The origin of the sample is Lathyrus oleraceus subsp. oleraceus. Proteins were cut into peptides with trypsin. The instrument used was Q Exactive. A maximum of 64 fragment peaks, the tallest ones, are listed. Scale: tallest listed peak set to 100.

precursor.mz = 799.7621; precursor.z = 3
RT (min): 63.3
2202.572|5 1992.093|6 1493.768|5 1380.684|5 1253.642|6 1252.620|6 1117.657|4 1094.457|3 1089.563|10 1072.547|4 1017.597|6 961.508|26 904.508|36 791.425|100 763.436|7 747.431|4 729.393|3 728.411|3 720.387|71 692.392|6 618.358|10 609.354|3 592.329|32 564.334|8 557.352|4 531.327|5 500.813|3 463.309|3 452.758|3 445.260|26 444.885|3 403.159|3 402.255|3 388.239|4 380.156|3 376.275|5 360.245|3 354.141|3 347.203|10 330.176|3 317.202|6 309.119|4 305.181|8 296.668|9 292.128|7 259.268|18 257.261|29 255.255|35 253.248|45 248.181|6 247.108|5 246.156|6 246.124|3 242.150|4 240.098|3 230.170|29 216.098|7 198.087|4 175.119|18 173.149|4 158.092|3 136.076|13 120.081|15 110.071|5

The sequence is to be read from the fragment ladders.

Precursor (3+) at m/z 799.7621: neutral mass 2396.264 Da.

In the y series, reading runs from the C-terminus and begins at water plus a proton (19.018):
y1 175.119: +156.101 = R
y2 246.156: +71.037 = A
y3 347.203: +101.047 = T
y5 531.327: +184.124 = perhaps A + L/I (order unknown)
y6 618.358: +87.031 = S
y? 961.508: +343.150 = residues left unassigned
y? 1089.563: +128.055 = Q
y? 1252.620: +163.057 = Y
y? 1380.684: +128.064 = Q
y? 1493.768: +113.084 = L/I
From the last y ion to the intact peptide (MH+): 903.50 = residues left unassigned

Starting from a proton (1.007), the b series reads from the N-terminus:
b1 317.202: +316.195 = S with the terminal +229.16
b2 388.239: +71.037 = A
b3 445.260: +57.021 = G
b4 592.329: +147.069 = F
b5 720.387: +128.058 = Q
b6 791.425: +71.038 = A
b7 904.508: +113.083 = L/I
b8 1017.597: +113.089 = L/I

Putting the steps together: [TMT6plex]-SAGFQALLQYQ<gap 343.150>S<gap 184.124>TAR. This is not a full sequence. Each L may be isoleucine.

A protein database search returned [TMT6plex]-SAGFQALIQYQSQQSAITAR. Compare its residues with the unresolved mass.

- SQQ: calculated 343.149, observed 343.150
- AI: calculated 184.121, observed 184.124
Whole peptide: calculated 2396.265 Da, measured 2396.264.

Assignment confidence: 99%
Assignments: imm(F) = 120.081 | imm(Y) = 136.076 | y1-NH3 = 158.092 | y1 = 175.119 | internal-QS-H2O = 198.087 | internal-QS = 216.098 | cleaved tag = 230.170 | internal-IQ = 242.150 | y2 = 246.156 | internal-QY = 292.128 | b1 = 317.202 | y3-NH3 = 330.176 | y3 = 347.203 | a2 = 360.245 | b2 = 388.239 | b3 = 445.260 | y5 = 531.327 | a4 = 564.334 | b4 = 592.329 | y6 = 618.358 | a5 = 692.392 | b5 = 720.387 | y7-H2O = 728.411 | y7-NH3 = 729.393 | b6 = 791.425 | b7 = 904.508 | y9 = 961.508 | b8 = 1017.597 | y10-NH3 = 1072.547 | y10 = 1089.563 | y11 = 1252.620 | y12 = 1380.684 | y13 = 1493.768